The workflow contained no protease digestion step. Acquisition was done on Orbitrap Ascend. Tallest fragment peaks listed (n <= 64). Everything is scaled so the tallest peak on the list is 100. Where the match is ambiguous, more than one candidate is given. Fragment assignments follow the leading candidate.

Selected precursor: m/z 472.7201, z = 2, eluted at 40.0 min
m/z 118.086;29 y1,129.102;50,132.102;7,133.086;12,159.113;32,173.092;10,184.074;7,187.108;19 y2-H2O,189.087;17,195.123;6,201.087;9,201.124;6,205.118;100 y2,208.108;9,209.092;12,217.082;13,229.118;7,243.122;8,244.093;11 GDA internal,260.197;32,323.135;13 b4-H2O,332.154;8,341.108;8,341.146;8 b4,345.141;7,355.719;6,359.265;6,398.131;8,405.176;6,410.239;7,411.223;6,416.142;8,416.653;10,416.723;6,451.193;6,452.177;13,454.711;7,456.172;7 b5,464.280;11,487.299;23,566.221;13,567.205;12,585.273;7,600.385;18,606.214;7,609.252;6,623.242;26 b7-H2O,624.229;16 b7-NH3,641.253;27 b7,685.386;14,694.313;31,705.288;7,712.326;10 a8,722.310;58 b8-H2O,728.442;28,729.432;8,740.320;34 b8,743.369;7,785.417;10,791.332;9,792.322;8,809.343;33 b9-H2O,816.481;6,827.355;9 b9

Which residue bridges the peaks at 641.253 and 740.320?
The residue matching the gap of 99.067 is valine (V), residue mass 99.068.

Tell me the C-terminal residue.
Valine (V)

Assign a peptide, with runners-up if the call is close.
GPEGDANVSV - 99%

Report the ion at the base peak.
At m/z 205.118 the ion is y2, which denotes the last 2 residues (SV), charge 1+.

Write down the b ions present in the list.
b4, b5, b7, b8 and b9.

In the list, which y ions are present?
y1 and y2.

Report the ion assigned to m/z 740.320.
The ion at m/z 740.320 is b8, corresponding to the first 8 residues (GPEGDANV), charge 1+.